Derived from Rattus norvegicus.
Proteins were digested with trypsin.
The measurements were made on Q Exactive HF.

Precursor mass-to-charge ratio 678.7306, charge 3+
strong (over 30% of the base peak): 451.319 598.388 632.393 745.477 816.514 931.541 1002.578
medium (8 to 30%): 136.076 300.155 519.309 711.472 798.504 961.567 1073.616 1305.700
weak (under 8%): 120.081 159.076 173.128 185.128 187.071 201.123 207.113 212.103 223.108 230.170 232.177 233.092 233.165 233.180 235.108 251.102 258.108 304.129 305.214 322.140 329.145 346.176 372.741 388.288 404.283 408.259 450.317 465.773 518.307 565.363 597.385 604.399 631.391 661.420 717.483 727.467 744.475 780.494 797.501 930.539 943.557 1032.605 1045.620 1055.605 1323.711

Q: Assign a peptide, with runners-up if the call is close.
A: (+304.21)-VDIIADAAYSIFK(+304.21)
Posterior probability: 99%
Close rivals: none found

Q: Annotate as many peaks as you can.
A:
451.319	y_1
598.388	y_2
711.472	y_3
798.504	y_4
961.567	y_5
1032.605	y_6
404.283	b_1
519.309	b_2
632.393	b_3
745.477	b_4
816.514	b_5
931.541	b_6
1002.578	b_7
1073.616	b_8
1323.711	b_10
780.494	y_4-H2O
943.557	y_5-H2O
727.467	b_4-H2O
1055.605	b_8-H2O
1305.700	b_10-H2O
604.399	a_3
717.483	a_4
1045.620	a_8
159.076	int(AD-CO)
173.128	int(SI-CO)
185.128	int(IA)
187.071	int(AD)
201.123	int(SI)
207.113	int(AY-CO)
223.108	int(YS-CO)
233.092	int(YS-H2O)
235.108	int(AY)
251.102	int(YS)
258.108	int(ADA)
300.155	int(IAD)
304.129	int(AYS-H2O)
322.140	int(AYS)
329.145	int(ADAA)
120.081	imm. F
136.076	imm. Y
305.214	tag ion

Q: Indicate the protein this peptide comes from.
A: Hydroxysteroid dehydrogenase-like protein 2 (Hsdl2, Q4V8F9), residues 221 to 233 (not unique: other genes encoding it, 1).

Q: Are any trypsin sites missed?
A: The peptide contains none.

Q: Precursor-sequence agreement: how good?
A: From the calculated m/z, 678.7304, an error of +0.3 ppm follows.

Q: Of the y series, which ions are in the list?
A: y1, y2, y3, y4, y5 and y6.